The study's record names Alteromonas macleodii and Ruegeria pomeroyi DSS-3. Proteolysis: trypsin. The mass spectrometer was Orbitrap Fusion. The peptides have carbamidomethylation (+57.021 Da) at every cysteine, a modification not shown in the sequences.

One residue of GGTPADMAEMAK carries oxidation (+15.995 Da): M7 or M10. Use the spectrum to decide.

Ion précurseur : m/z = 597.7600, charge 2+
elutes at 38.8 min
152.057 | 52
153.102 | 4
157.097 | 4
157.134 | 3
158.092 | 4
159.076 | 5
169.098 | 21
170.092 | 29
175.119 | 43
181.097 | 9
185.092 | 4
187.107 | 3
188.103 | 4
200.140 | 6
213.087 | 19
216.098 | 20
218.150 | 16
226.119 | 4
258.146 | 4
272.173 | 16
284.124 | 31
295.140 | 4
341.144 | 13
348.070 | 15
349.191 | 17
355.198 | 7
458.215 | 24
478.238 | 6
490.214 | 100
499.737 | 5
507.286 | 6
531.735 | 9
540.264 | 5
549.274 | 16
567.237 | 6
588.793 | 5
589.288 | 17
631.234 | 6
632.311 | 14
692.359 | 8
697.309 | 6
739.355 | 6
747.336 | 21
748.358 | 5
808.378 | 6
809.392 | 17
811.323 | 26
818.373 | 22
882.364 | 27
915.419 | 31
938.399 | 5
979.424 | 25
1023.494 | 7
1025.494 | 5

The site that agrees with y3 at 349.191, y4 at 478.238 and y5 at 549.274 is M7 and not M10. The modification is on M7: GGTPADM[+15.9949]AEMAK.

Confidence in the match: 99%
Fragment matches:
218.150 y2
349.191 y3
478.238 y4
549.274 y5
811.323 y7
882.364 y8
979.424 y9
490.214 y9++
216.098 b3
200.140 y2-H2O
632.311 y6-CH4SO
747.336 y7-CH4SO
818.373 y8-CH4SO
458.215 y9-CH4SO++
531.735 y10-H2O++
295.140 b4-H2O
188.103 a3
284.124 int(PAD)